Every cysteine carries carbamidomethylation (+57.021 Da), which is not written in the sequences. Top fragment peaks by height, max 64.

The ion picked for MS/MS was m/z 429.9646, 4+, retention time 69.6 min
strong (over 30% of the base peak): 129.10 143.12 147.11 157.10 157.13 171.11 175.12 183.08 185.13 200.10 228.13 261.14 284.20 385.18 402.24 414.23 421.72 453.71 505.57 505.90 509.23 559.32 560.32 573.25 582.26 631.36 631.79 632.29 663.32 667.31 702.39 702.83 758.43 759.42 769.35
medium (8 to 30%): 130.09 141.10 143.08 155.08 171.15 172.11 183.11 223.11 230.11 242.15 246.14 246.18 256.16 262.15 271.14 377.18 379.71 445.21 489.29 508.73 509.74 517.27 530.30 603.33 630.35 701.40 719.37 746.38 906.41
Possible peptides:
#1 LAQAAVEQHHDDGGIR | 0.99
Modified residues: none | Elemental formula: C71H113N25O25 | Precursor error: -2.7 ppm | Share of listed intensity explained: 40% | Backbone bonds with an ion: 11 of 15 | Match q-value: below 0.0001 | Observed mass: 1715.829 Da | Order not fixed by the main ion series: L1-A2, E7-Q8, G13-I15
Assignments: 157.13 a2 | 175.12 y1 | 185.13 b2 | 228.13 internal GGI | 242.15 internal AAV | 271.14 internal AQA | 385.18 y7²⁺ | 402.24 y4 | 445.21 y12³⁺ | 453.71 y8²⁺ | 508.73 y9-H2O²⁺ | 509.23 y9-NH3²⁺ | 517.27 y5 | 573.25 y10-H2O²⁺ | 582.26 y10²⁺ | 631.79 y11²⁺ | 632.29 y6 | 667.31 y12²⁺ | 702.83 y13²⁺ | 769.35 y7 | 906.41 y8

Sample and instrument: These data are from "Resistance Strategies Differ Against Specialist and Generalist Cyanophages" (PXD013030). Sample conditions: organism: Synechococcus; treatment: cyanophage infection. The proteins were cleaved with trypsin. The instrument in this experiment was Q Exactive; ions were fragmented by HCD.